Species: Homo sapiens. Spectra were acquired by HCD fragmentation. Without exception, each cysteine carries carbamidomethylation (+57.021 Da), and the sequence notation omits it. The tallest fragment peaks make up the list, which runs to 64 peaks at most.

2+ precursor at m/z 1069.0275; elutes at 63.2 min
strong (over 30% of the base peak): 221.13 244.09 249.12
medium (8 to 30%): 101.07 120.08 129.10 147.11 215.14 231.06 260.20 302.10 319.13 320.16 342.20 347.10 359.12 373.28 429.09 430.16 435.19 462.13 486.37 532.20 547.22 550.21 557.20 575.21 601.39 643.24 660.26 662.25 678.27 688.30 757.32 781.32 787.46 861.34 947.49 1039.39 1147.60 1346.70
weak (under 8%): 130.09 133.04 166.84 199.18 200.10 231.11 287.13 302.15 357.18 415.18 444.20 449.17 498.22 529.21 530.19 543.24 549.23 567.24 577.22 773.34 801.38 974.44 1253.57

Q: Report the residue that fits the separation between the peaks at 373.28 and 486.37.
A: A difference of 113.09 is observed; it matches leucine or isoleucine (L/I), residue mass 113.08.

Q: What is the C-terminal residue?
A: That is lysine (K).

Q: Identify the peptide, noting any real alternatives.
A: TFADDQIAQSLCGEDLIIK
Certainty: 0.99

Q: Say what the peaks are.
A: 101.07: immonium Q | 120.08: immonium F | 129.10: y1-H2O | 130.09: y1-NH3 | 133.04: immonium C(cam) | 147.11: y1 | 200.10: int. AQ | 221.13: a2 | 231.06: int. DD | 231.11: b2-H2O | 244.09: int. DQ | 249.12: b2 | 260.20: y2 | 287.13: int. AQS | 302.10: int. ADD | 302.15: b3-H2O | 320.16: b3 | 342.20: int. DLI | 347.10: int. CGE | 357.18: int. DQI | 359.12: int. DDQ | 373.28: y3 | 415.18: int. GEDL | 430.16: int. ADDQ | 435.19: b4 | 462.13: int. CGED | 486.37: y4 | 532.20: b5-H2O | 550.21: b5 | 601.39: y5 | 660.26: b6-H2O | 678.27: b6 | 773.34: b7-H2O | 787.46: y7 | 947.49: y8 | 1147.60: y10 | 1346.70: y12